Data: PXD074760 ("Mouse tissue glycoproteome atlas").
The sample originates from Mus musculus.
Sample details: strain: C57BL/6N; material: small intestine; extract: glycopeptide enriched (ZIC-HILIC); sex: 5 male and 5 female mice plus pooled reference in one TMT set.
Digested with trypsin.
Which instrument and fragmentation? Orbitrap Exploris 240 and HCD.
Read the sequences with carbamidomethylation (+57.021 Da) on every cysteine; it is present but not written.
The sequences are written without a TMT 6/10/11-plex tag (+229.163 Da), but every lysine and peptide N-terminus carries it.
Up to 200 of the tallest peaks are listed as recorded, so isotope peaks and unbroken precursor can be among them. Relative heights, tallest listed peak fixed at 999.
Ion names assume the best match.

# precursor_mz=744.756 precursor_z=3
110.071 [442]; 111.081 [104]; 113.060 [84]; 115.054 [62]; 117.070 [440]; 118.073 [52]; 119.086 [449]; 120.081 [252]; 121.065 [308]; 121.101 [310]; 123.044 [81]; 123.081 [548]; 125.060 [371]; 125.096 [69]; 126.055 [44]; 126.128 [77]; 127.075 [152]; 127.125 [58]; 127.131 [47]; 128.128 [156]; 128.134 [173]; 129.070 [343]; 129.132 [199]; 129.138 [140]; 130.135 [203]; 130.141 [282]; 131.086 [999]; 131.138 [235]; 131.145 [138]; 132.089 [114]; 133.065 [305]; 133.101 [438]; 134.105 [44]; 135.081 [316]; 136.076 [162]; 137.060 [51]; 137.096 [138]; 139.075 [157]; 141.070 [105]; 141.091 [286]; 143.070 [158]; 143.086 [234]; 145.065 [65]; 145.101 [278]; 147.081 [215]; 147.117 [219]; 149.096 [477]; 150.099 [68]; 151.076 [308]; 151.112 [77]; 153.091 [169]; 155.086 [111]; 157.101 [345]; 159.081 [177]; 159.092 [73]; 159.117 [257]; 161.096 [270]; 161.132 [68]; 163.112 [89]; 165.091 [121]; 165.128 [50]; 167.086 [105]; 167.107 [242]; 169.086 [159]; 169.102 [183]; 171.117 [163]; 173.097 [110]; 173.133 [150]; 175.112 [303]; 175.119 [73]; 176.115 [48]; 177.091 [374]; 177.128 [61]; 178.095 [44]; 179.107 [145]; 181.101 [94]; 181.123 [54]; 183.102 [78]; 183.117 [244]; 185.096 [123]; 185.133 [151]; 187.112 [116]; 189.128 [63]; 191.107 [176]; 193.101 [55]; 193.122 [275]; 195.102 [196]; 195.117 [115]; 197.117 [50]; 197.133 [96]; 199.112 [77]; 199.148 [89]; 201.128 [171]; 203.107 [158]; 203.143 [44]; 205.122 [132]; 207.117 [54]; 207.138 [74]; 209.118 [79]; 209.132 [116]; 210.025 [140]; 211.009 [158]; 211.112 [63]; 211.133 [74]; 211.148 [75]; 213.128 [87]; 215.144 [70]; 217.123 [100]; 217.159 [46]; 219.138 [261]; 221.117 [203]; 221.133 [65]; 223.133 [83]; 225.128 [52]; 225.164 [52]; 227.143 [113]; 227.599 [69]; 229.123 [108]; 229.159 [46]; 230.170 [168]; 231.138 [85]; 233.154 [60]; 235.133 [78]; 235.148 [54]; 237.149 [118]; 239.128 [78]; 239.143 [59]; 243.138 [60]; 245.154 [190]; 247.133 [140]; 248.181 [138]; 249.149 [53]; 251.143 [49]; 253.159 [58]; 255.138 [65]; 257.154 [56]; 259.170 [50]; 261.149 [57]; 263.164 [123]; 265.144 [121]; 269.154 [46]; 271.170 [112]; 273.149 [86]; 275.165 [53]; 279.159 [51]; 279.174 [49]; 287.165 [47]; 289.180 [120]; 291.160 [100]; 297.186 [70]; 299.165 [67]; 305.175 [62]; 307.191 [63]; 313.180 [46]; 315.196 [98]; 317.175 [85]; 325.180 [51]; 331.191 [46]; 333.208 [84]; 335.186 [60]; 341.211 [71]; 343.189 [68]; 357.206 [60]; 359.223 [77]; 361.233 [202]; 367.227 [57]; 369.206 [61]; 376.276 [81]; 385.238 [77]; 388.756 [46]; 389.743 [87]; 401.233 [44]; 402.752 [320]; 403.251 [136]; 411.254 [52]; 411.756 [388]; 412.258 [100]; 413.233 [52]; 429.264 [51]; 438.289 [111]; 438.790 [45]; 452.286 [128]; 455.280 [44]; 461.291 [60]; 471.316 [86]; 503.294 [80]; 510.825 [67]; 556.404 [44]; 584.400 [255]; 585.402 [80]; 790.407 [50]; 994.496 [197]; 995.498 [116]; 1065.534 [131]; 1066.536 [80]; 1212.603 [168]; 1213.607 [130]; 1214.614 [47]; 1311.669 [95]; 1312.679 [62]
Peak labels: 110.071 Imm-H, 120.081 Imm-F, 126.128 reporter ion, 127.125 reporter ion, 127.131 reporter ion, 128.128 reporter ion, 128.134 reporter ion, 129.132 reporter ion, 129.138 reporter ion, 130.135 reporter ion, 130.141 reporter ion, 131.138 reporter ion, 131.145 reporter ion, 175.119 y(1), 230.170 cleaved tag, 343.189 y(7)-18^2, 361.233 b(5)^2, 402.752 b(6)-18^2, 403.251 b(6)-18^2+i, 411.756 b(6)^2, 412.258 b(6)^2+i, 452.286 b(7)-18^2, 461.291 b(7)^2, 471.316 b(3), 503.294 y(5), 510.825 b(8)^2, 556.404 a(4), 584.400 b(4), 585.402 b(4)+i, 790.407 y(8), 994.496 y(10), 995.498 y(10)+i, 1065.534 y(11), 1066.536 y(11)+i, 1212.603 y(12), 1213.607 y(12)+i, 1214.614 y(12)+2i, 1311.669 y(13), 1312.679 y(13)+i
Match: IGAIHTVVFAGFSAESLAGR
Confidence: high
Matched intensity: 21%
Protein match: Acetyl-coenzyme A synthetase 2-like, mitochondrial (Acss1, Q99NB1)
Position in protein: 181-200
Organism: Mus musculus